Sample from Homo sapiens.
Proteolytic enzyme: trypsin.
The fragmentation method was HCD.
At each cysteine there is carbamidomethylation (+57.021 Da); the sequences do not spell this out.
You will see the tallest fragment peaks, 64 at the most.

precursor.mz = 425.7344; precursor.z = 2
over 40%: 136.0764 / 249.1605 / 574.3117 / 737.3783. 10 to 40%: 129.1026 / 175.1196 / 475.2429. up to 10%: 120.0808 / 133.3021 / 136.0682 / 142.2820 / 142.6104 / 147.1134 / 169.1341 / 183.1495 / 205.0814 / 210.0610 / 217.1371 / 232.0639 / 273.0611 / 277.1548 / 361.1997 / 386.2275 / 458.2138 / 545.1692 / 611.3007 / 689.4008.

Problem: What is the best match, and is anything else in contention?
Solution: LYVNWR [very high]

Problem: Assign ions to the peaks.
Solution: 136.0764 (imm. Y), 175.1196 (y1), 249.1605 (a2), 277.1548 (b2), 361.1997 (y2), 458.2138 (y3-NH3), 475.2429 (y3), 574.3117 (y4), 737.3783 (y5)

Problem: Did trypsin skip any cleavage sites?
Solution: The peptide contains none.

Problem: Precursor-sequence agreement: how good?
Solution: The error is +5.3 ppm relative to the theoretical m/z of 425.7321.

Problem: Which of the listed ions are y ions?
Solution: y1, y2, y3, y4 and y5.